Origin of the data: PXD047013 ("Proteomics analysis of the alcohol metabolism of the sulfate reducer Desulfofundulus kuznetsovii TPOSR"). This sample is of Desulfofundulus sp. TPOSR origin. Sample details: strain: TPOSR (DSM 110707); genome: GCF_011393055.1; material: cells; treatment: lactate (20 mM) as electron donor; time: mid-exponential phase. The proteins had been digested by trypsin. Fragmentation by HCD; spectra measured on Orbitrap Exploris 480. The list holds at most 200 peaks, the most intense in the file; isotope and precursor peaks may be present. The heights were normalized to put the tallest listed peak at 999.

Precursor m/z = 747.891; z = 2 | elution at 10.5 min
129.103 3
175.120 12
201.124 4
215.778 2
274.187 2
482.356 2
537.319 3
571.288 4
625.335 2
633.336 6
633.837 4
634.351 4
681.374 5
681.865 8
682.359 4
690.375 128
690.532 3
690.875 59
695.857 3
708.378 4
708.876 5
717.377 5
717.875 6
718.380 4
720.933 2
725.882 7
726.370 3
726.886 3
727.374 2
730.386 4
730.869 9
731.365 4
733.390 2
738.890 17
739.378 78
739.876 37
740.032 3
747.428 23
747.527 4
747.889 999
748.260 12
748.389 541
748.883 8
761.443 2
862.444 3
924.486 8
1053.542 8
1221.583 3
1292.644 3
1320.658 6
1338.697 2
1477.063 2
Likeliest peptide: DIGREYKGTSNVR, 0.99
PTMs: none
Theoretical neutral mass: 1493.7587 Da
Share of listed intensity explained: 93%
Backbone bonds with an ion: 7 of 12
Source protein: Heterodisulfide reductase subunit B (SAMN02745219_00973, A0A1M6DMQ0)
Peak assignments:
m/z 747.889: precursor 2+
m/z 748.389: precursor 2+ 13C
m/z 690.375: y12 2+
m/z 739.378: precursor-NH3 2+
m/z 690.875: y12 2+ 13C
m/z 739.876: precursor-NH3 2+ 13C
m/z 738.890: precursor-H2O 2+
m/z 175.120: y1
m/z 924.486: y8
m/z 1053.542: y9
m/z 681.865: y12-NH3 2+
m/z 633.336: y6
m/z 1320.658: b12
m/z 681.374: y12-H2O 2+
m/z 201.124: a2
m/z 571.288: b5
m/z 1221.583: b11
m/z 862.444: b7
m/z 761.443: y7
m/z 274.187: y2